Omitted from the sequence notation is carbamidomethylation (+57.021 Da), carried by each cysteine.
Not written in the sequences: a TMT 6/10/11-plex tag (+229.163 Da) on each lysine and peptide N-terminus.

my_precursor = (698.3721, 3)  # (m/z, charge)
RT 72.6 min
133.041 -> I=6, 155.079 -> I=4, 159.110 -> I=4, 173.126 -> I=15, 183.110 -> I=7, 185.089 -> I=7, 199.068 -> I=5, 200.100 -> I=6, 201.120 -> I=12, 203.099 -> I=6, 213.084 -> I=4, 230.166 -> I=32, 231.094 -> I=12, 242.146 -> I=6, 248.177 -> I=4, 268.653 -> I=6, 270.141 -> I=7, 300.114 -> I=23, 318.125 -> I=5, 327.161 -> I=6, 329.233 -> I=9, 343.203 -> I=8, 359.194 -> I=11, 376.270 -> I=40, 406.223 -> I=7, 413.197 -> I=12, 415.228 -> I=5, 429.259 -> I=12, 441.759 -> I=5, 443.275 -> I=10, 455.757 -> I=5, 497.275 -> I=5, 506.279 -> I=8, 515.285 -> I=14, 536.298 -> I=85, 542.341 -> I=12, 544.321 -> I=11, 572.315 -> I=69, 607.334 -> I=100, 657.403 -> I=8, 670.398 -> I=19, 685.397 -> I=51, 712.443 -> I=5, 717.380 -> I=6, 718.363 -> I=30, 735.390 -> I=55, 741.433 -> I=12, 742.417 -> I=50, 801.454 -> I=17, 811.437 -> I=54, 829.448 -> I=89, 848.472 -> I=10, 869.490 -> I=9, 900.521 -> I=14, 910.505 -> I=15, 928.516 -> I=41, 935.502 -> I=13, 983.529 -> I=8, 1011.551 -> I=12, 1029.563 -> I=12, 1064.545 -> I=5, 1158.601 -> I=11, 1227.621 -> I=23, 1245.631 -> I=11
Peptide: VNQ(+0.98)IGSVTESLQACK (fair); or VNQ(+0.98)IGSVTESIQACK (speculative); or VN(+0.98)QIGSVTESLQACK (speculative)
Annotated peaks (top candidate): y1 +K (376.270) | y2 +C (536.298) | y2(2+) (268.653) | y3 +A (607.334) | y4 +Q (735.390) | y5 +L (848.472) | y6 +S (935.502) | y7 +E (1064.545) | b1 +V (329.233) | b2 +N (443.275) | b3 +Q(+0.98) (572.315) | b4 +I (685.397) | b5 +G (742.417) | b6 +S (829.448) | b7 +V (928.516) | b8 +T (1029.563) | b9 +E (1158.601) | b10 +S (1245.631) | y4-H2O (717.380) | y4-NH3 (718.363) | b6-H2O (811.437) | b7-H2O (910.505) | b8-H2O (1011.551) | b10-H2O (1227.621) | a3 (544.321) | a4 (657.403) | a6 (801.454) | a7 (900.521) | VT-CO internal (173.126) | VT-H2O internal (183.110) | QA internal (200.100) | VT internal (201.120) | TE-CO internal (203.099) | TE-H2O internal (213.084) | TE internal (231.094) | LQ internal (242.146) | TES-H2O internal (300.114) | TES internal (318.125) | imm. C(cam) (133.041) | cleaved tag (230.166)

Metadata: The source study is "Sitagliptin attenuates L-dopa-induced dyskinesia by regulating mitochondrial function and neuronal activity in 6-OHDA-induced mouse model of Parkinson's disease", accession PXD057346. The sample was taken from Mus musculus. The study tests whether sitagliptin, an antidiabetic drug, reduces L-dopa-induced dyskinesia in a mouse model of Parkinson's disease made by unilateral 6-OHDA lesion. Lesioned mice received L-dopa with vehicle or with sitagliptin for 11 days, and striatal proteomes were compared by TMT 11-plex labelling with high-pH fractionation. Recorded for this sample: run type: fraction series; material: striatum; mixed conditions: vehicle + L-dopa and sitagliptin + L-dopa; fraction: fraction 03. Peptides were generated by digestion with trypsin. MS2 spectra: HCD, acquired on Orbitrap Exploris 240.